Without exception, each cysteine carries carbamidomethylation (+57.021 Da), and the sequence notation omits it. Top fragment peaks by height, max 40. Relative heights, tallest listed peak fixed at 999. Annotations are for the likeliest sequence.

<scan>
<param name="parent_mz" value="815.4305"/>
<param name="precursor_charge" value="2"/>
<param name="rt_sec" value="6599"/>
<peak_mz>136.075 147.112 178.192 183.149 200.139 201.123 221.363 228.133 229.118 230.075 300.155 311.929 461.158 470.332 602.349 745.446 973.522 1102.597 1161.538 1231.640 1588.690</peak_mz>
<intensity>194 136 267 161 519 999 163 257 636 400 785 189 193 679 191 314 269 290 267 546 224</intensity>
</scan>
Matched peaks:
147.112: y1
470.332: y4
745.446: y7
1102.597: y10
1231.640: y11
229.118: b2
300.155: b3
201.123: a2
Interpretation: DIAVEEDLSSTPLLK
Estimated probability: 0.99
Formula: C71H120N16O27; Theoretical neutral mass: 1628.8509 Da; Intensity explained: 57%; Species: Homo sapiens; Neutral mass: 1628.846 Da; Order not fixed by the main ion series: D1-I2, E6-L8, S9-T11, P12-L14

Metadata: The sample under study is from Homo sapiens. Sample details: material: retinal pigment epithelium, organelle-enriched fraction; clinical group: early AMD (Minnesota Grading System stage 2). Peptides were produced with trypsin as the protease. Instrument used: Orbitrap Fusion Lumos.